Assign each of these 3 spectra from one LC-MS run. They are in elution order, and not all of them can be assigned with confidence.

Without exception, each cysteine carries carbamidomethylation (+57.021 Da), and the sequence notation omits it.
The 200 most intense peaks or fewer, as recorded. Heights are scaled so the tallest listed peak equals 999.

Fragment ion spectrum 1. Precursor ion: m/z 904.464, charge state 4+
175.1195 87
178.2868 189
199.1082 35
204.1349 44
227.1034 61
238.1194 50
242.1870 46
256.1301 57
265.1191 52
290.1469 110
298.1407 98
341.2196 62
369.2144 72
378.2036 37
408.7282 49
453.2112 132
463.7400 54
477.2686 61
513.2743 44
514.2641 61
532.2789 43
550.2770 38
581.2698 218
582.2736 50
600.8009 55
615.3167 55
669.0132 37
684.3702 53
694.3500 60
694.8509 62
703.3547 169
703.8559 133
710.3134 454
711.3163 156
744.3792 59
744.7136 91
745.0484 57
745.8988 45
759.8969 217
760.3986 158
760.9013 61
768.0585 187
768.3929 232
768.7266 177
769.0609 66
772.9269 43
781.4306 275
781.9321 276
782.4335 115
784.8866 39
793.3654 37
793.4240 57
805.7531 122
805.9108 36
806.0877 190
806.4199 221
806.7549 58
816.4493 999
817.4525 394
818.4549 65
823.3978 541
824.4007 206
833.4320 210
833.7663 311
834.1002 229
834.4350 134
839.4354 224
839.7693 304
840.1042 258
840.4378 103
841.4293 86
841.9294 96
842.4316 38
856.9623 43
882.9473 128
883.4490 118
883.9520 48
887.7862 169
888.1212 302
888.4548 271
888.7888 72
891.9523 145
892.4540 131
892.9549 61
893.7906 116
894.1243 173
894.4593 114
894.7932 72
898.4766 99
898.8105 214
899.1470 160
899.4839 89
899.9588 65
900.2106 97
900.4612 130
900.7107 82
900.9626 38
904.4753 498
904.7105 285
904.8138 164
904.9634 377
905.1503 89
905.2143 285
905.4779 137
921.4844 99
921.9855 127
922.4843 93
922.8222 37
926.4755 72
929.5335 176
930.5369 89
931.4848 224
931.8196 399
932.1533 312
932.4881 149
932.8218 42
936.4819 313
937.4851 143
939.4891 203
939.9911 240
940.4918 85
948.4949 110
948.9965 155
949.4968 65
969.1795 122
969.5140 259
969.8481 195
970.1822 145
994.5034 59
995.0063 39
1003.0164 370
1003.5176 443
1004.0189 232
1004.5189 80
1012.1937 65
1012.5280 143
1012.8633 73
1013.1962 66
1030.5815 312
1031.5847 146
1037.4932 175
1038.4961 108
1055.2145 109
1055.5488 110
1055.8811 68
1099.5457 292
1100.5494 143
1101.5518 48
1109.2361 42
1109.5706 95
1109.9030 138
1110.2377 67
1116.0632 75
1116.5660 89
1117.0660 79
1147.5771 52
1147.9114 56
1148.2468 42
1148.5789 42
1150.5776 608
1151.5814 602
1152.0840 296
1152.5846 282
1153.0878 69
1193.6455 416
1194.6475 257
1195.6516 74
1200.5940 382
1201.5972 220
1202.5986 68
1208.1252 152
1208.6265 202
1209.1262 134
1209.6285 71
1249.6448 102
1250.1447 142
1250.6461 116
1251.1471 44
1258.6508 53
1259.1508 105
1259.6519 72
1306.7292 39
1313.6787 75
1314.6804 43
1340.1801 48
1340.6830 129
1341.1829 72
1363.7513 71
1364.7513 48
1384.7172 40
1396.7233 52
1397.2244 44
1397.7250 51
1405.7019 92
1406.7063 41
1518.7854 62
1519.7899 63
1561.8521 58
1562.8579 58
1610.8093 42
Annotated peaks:
793.4240 b8
1037.4932 b10
1150.5776 b11
1405.7019 b14
703.3547 b14(2+)
1518.7854 b15
759.8969 b15(2+)
841.4293 b16(2+)
891.9523 b17(2+)
948.4949 b18(2+)
898.4766 b26(3+)
615.3167 b12-H2O(2+)
694.3500 b14-H2O(2+)
882.9473 b17-H2O(2+)
939.4891 b18-H2O(2+)
900.2106 precursor-NH3(4+)
904.4753 precursor(4+)
694.8509 b14-H2O(2+) 13C
703.8559 b14(2+) 13C
760.3986 b15(2+) 13C
760.9013 b15(2+) 13C2
841.9294 b16(2+) 13C
842.4316 b16(2+) 13C2
883.4490 b17-H2O(2+) 13C
883.9520 b17-H2O(2+) 13C2
892.4540 b17(2+) 13C
892.9549 b17(2+) 13C2
898.8105 b26(3+) 13C
899.1470 b26(3+) 13C2
899.4839 b26(3+) 13C3
900.4612 precursor-NH3(4+) 13C
900.7107 precursor-NH3(4+) 13C2
900.9626 precursor-NH3(4+) 13C3
939.9911 b18-H2O(2+) 13C
940.4918 b18-H2O(2+) 13C2
948.9965 b18(2+) 13C
949.4968 b18(2+) 13C2
1038.4961 b10 13C
1151.5814 b11 13C
1152.5846 b11 13C2
1406.7063 b14 13C
1519.7899 b15 13C
Sequences that fit:
#1 GEATAHLIEDIPTGIYTIPEISSVGKTEQLLTAM(ox) (0.45)

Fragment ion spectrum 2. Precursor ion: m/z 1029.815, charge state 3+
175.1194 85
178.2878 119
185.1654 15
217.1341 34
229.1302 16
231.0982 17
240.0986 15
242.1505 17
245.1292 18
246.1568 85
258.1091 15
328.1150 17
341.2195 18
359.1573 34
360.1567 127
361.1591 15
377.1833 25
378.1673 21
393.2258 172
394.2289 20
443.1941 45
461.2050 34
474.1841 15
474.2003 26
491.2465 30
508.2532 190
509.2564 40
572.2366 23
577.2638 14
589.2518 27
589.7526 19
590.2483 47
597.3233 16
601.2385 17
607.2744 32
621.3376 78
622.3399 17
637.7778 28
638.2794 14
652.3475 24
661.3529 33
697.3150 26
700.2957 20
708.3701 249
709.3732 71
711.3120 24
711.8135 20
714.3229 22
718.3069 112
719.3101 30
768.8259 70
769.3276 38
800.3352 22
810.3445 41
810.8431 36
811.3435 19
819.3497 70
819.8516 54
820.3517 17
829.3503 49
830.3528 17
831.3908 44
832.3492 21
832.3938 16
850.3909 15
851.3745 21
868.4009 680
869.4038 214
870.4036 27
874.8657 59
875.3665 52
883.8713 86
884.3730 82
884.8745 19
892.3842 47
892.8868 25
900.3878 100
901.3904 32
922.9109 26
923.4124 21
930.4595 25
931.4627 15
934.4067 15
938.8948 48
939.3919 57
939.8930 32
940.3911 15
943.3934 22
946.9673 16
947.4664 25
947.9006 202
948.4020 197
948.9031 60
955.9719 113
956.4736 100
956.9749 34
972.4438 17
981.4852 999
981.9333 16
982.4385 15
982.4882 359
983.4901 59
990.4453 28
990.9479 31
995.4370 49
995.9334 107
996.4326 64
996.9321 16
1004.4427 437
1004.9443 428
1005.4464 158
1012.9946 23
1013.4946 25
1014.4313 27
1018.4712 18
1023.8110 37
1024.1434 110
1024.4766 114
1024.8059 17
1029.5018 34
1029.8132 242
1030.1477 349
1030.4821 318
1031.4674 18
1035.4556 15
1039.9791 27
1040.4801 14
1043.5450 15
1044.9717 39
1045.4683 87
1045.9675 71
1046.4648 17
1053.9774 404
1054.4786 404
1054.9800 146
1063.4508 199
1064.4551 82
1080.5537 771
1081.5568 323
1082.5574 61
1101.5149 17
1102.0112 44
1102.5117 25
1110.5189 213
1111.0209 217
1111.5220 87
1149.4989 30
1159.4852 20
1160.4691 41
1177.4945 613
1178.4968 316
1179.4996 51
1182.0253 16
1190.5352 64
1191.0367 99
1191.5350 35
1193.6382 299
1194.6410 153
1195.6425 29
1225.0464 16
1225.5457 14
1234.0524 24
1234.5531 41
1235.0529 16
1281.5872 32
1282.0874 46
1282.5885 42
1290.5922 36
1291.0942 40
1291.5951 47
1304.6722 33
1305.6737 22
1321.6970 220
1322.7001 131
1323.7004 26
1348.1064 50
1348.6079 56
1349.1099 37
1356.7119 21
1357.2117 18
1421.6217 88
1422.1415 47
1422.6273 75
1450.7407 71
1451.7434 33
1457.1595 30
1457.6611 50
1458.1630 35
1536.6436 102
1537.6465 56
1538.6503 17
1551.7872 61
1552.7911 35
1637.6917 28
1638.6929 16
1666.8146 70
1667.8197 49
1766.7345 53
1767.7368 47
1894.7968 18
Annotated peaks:
175.1194 y1
246.1568 y2
393.2258 y3
508.2532 y4
621.3376 y5
708.3701 y6
868.4009 y7
981.4852 y8
491.2465 y8(2+)
1080.5537 y9
1193.6382 y10
597.3233 y10(2+)
1321.6970 y11
661.3529 y11(2+)
1450.7407 y12
1551.7872 y13
1666.8146 y14
955.9719 y16(2+)
1012.9946 y17(2+)
378.1673 b3
577.2638 b5
714.3229 b6
829.3503 b7
900.3878 b8
1063.4508 b9
1177.4945 b10
589.2518 b10(2+)
637.7778 b11(2+)
1421.6217 b12
711.3120 b12(2+)
1536.6436 b13
768.8259 b13(2+)
1637.6917 b14
819.3497 b14(2+)
1766.7345 b15
883.8713 b15(2+)
1894.7968 b16
947.9006 b16(2+)
1004.4427 b17(2+)
1053.9774 b18(2+)
1110.5189 b19(2+)
1190.5352 b20(2+)
1234.0524 b21(2+)
1290.5922 b22(2+)
1348.1064 b23(2+)
1457.1595 b25(2+)
229.1302 y2-NH3
850.3909 y7-H2O
851.3745 y7-NH3
1304.6722 y11-NH3
652.3475 y11-H2O(2+)
946.9673 y16-H2O(2+)
947.4664 y16-NH3(2+)
360.1567 b3-H2O
1159.4852 b10-H2O
1160.4691 b10-NH3
810.3445 b14-H2O(2+)
874.8657 b15-H2O(2+)
938.8948 b16-H2O(2+)
995.4370 b17-H2O(2+)
995.9334 b17-NH3(2+)
1044.9717 b18-H2O(2+)
1045.4683 b18-NH3(2+)
1101.5149 b19-H2O(2+)
1102.0112 b19-NH3(2+)
1182.0253 b20-NH3(2+)
1225.0464 b21-H2O(2+)
1281.5872 b22-H2O(2+)
1035.4556 a9
1149.4989 a10
1023.8110 precursor-H2O(3+)
1024.1434 precursor-NH3(3+)
1029.8132 precursor(3+)
217.1341 int(PF-CO)
231.0982 int(TE)
240.0986 int(EQ-H2O)
242.1505 int(QL)
245.1292 int(PF)
258.1091 int(EQ)
341.2195 int(QLV)
359.1573 int(TEQ)
461.2050 int(PFDT)
474.1841 int(DTEQ)
474.2003 int(NPFD)
590.2483 int(PFDTE)
718.3069 int(PFDTEQ)
361.1591 b3-H2O 13C
394.2289 y3 13C
509.2564 y4 13C
589.7526 b10(2+) 13C
622.3399 y5 13C
638.2794 b11(2+) 13C
709.3732 y6 13C
711.8135 b12(2+) 13C
719.3101 int(PFDTEQ) 13C
769.3276 b13(2+) 13C
810.8431 b14-H2O(2+) 13C
811.3435 b14-H2O(2+) 13C2
819.8516 b14(2+) 13C
820.3517 b14(2+) 13C2
830.3528 b7 13C
869.4038 y7 13C
870.4036 y7 13C2
875.3665 b15-H2O(2+) 13C
884.3730 b15(2+) 13C
884.8745 b15(2+) 13C2
901.3904 b8 13C
939.3919 b16-H2O(2+) 13C
939.8930 b16-H2O(2+) 13C2
940.3911 b16-H2O(2+) 13C3
948.4020 b16(2+) 13C
948.9031 b16(2+) 13C2
956.4736 y16(2+) 13C
956.9749 y16(2+) 13C2
982.4882 y8 13C
983.4901 y8 13C2
996.4326 b17-NH3(2+) 13C
996.9321 b17-NH3(2+) 13C2
1004.9443 b17(2+) 13C
1005.4464 b17(2+) 13C2
1013.4946 y17(2+) 13C
1024.4766 precursor-NH3(3+) 13C
1024.8059 precursor-NH3(3+) 13C2
1030.1477 precursor(3+) 13C
1030.4821 precursor(3+) 13C2
1045.9675 b18-NH3(2+) 13C
1046.4648 b18-NH3(2+) 13C2
1054.4786 b18(2+) 13C
1054.9800 b18(2+) 13C2
1064.4551 b9 13C
1081.5568 y9 13C
1082.5574 y9 13C2
1102.5117 b19-NH3(2+) 13C
1111.0209 b19(2+) 13C
1111.5220 b19(2+) 13C2
1178.4968 b10 13C
1179.4996 b10 13C2
1191.0367 b20(2+) 13C
1191.5350 b20(2+) 13C2
1194.6410 y10 13C
1195.6425 y10 13C2
1225.5457 b21-H2O(2+) 13C
1234.5531 b21(2+) 13C
1235.0529 b21(2+) 13C2
1282.0874 b22-H2O(2+) 13C
1282.5885 b22-H2O(2+) 13C2
1291.0942 b22(2+) 13C
1291.5951 b22(2+) 13C2
1305.6737 y11-NH3 13C
1322.7001 y11 13C
1323.7004 y11 13C2
1348.6079 b23(2+) 13C
1349.1099 b23(2+) 13C2
1422.6273 b12 13C
1451.7434 y12 13C
1457.6611 b25(2+) 13C
1458.1630 b25(2+) 13C2
1537.6465 b13 13C
1538.6503 b13 13C2
1552.7911 y13 13C
1638.6929 b14 13C
1667.8197 y14 13C
1767.7368 b15 13C
Sequences that fit:
#1 YAE(me)AQHDAYNPFDTEQLVICSLDFAR (0.85)
Cleavages seen: 22 of 25 | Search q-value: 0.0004

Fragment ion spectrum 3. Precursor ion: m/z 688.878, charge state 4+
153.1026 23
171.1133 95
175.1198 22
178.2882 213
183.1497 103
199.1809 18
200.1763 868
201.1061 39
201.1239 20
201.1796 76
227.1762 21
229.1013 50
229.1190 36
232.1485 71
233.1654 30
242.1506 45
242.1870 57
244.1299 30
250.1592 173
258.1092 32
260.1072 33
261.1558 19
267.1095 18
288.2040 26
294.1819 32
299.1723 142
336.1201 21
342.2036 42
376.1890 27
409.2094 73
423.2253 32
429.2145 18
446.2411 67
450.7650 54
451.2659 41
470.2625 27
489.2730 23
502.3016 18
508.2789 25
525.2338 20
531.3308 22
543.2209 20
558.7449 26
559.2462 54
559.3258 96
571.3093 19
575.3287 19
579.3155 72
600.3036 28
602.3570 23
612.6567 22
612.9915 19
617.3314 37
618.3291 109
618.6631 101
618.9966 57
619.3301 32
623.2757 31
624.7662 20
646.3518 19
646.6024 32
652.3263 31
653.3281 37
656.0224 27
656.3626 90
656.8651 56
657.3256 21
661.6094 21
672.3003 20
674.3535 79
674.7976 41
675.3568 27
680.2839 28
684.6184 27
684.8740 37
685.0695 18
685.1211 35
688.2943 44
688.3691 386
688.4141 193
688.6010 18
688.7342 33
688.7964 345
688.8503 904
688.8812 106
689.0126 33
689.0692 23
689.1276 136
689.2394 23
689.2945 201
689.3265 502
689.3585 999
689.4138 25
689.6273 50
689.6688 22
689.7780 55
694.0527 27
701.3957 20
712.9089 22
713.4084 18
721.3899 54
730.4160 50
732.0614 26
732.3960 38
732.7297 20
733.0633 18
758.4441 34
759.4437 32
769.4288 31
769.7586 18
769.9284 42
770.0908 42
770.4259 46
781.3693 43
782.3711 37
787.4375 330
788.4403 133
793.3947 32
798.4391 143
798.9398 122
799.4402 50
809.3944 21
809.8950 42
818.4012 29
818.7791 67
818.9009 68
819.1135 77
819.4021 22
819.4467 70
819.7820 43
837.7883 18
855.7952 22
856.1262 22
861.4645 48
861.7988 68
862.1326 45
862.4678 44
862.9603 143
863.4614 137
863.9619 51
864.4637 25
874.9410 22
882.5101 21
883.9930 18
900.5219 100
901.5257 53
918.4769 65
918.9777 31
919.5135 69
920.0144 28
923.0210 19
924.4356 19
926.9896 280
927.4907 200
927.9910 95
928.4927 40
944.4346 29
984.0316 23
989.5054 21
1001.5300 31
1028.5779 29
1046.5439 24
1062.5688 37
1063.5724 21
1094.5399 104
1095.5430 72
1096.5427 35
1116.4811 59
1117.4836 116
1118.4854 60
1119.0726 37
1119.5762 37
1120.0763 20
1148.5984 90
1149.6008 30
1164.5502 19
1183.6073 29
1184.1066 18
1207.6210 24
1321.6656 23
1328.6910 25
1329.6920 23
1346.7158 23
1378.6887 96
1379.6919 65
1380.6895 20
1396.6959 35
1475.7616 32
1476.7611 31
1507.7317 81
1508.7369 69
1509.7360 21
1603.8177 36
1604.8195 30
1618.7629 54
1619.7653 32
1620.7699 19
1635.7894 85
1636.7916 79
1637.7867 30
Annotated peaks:
175.1198 y1
288.2040 y2
1028.5779 y9
579.3155 y10(2+)
342.2036 b3
798.4391 b15(2+)
862.9603 b16(2+)
684.6184 precursor-NH3(4+)
688.8812 precursor(4+)
684.8740 precursor-NH3(4+) 13C
685.1211 precursor-NH3(4+) 13C2
689.1276 precursor(4+) 13C
798.9398 b15(2+) 13C
799.4402 b15(2+) 13C2
863.4614 b16(2+) 13C
863.9619 b16(2+) 13C2
864.4637 b16(2+) 13C3
Sequences that fit:
#1 LEVNKLGE(me)ELDAAKAELDALQAEIR (0.10)
#2 LEVNKLGEE(me)LDAAKAELDALQAEIR (0.10)
#3 LE(me)VNKLGEELDAAKAELDALQAEIR (0.05)

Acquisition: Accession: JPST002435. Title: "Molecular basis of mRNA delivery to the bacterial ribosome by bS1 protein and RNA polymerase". In terms of species, the sample is from Escherichia coli. Experimental condition: fraction: peptide SEC fraction 6. Proteins were proteolysed with trypsin. The instrument was Orbitrap Fusion Lumos, and the fragmentation method was HCD.